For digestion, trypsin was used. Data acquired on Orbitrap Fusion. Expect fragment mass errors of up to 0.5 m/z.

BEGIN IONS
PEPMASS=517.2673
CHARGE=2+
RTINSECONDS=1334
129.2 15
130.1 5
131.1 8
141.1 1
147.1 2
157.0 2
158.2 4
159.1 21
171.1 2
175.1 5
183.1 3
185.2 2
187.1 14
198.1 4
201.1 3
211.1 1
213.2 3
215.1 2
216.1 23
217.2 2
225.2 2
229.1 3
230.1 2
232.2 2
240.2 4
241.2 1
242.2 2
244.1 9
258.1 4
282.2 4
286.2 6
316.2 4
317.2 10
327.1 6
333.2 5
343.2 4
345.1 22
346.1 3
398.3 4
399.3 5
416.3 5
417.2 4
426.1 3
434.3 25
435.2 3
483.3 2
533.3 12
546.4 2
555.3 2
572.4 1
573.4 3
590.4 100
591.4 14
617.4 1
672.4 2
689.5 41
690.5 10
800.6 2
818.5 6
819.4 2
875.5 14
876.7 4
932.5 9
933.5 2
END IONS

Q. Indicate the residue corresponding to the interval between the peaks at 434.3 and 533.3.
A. The separation is 99.0, consistent with valine (V) at residue mass 99.1.

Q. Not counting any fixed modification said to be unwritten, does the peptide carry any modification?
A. No modification to report.

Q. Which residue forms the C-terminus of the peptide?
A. R, that is, arginine.

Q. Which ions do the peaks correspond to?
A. 175.1 (y1 +R), 232.2 (y2 +G), 333.2 (y3 +T), 434.3 (y4 +T), 533.3 (y5 +V), 590.4 (y6 +G), 689.5 (y7 +V), 818.5 (y8 +E), 875.5 (y9 +G), 932.5 (y10 +G), 159.1 (b2 +TG), 216.1 (b3 +G), 345.1 (b4 +E), 158.2 (y1-17), 215.1 (y2-17), 316.2 (y3-17), 573.4 (y6-17), 198.1 (b3-18), 327.1 (b4-18), 426.1 (b5-18), 483.3 (b6-18), 131.1 (a2), 317.2 (a4), 435.2 (y4 isotope), 591.4 (y6 isotope), 690.5 (y7 isotope), 819.4 (y8 isotope), 876.7 (y9 isotope), 933.5 (y10 isotope)

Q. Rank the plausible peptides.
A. TGGEVGVTTGR (confidence 0.99)

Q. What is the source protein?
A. Adenylosuccinate synthetase (purA, A0QQH7), residues 293 to 303.